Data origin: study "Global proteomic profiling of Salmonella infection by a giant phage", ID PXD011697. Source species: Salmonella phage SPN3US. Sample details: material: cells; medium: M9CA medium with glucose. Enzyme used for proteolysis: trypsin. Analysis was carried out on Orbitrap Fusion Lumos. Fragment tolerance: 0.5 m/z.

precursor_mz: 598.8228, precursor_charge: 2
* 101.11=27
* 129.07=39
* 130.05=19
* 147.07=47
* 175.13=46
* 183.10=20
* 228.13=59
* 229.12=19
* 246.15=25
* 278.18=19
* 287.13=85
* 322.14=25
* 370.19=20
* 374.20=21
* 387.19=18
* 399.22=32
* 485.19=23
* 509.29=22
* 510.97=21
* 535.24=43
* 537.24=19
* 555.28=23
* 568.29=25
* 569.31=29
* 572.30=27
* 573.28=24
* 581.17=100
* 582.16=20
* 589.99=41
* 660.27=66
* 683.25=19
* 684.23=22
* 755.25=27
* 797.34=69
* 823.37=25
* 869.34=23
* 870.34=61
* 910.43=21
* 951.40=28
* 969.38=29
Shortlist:
  TGQIHSAQQVK, 99%
Modified residues: none
Calculated mass: 1195.6309 Da
Precursor mass error: +0.1 ppm
Intensity explained: 50%
Bond coverage: 7 of 10
Source protein: Uncharacterized protein (SPN3US_0263, G5DF06)
Position in protein: 16-26
Order taken from the database: T1-Q3, A7-Q8
Peak identities: 287.13 = b3 | 797.34 = y7 | 660.27 = y6 | 228.13 = y2-H2O | 147.07 = y1 | 589.99 = parent-H2O++ | 129.07 = y1-H2O | 399.22 = y7++ | 951.40 = b9 | 246.15 = y2 | 823.37 = b8 | 573.28 = y5 | 555.28 = y5-H2O | 485.19 = y4-NH3 | 509.29 = a5 | 910.43 = y8 | 374.20 = y3 | 537.24 = b5